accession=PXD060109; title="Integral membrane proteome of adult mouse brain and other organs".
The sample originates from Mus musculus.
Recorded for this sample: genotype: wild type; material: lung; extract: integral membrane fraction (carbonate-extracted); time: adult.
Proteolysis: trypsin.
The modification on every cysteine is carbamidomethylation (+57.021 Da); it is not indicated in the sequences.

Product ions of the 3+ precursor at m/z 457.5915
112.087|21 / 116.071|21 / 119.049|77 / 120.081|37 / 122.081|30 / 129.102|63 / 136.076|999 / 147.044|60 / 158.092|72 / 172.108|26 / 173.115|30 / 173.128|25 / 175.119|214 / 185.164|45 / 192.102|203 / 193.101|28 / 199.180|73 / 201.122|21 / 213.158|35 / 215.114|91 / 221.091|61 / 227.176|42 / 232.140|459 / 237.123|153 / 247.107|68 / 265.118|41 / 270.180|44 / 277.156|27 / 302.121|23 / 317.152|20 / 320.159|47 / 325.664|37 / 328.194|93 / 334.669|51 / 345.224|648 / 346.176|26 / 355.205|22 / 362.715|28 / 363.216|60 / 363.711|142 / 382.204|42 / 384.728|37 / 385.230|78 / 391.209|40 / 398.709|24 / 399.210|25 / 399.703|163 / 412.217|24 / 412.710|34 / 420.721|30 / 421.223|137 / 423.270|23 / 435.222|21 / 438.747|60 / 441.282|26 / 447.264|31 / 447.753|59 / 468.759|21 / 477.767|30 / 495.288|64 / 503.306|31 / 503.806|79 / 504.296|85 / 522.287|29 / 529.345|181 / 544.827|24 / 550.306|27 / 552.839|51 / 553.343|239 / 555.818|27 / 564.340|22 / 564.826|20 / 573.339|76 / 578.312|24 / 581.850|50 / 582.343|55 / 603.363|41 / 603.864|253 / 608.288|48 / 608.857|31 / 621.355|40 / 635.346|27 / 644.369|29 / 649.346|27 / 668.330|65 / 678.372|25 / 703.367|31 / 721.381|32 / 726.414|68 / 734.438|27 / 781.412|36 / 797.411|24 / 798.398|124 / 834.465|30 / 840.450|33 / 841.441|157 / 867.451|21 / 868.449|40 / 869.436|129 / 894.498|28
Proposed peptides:
1. YTVLLLDALLGR plus an aluminium ion in place of three protons (+23.958 Da), site not determined 90%
Protein's organism: Mus musculus
Neutral mass: 1369.753 Da
Peak identities:
  112.09 R-NH3 immonium
  136.08 Y immonium
  158.09 y1-NH3
  173.12 y3++
  173.13 int. TV-CO
  175.12 y1
  185.16 int. VL-CO
  199.18 int. LL-CO
  201.12 int. TV
  213.16 int. VL
  215.11 y2-NH3
  227.18 int. LL
  232.14 y2
  237.12 a2
  247.11 b2-H2O
  265.12 b2
  325.66 y6-H2O++
  328.19 y3-NH3
  334.67 y6++
  345.22 y3
  346.18 b3-H2O
  382.20 y7-H2O++
  391.21 y7++
  438.75 y8-H2O++
  441.28 y4-NH3
  447.75 y8++
  495.29 y9-H2O++
  504.30 y9++
  529.35 y5
  544.83 y10-H2O++
  668.33 y6
  781.41 y7
  894.50 y8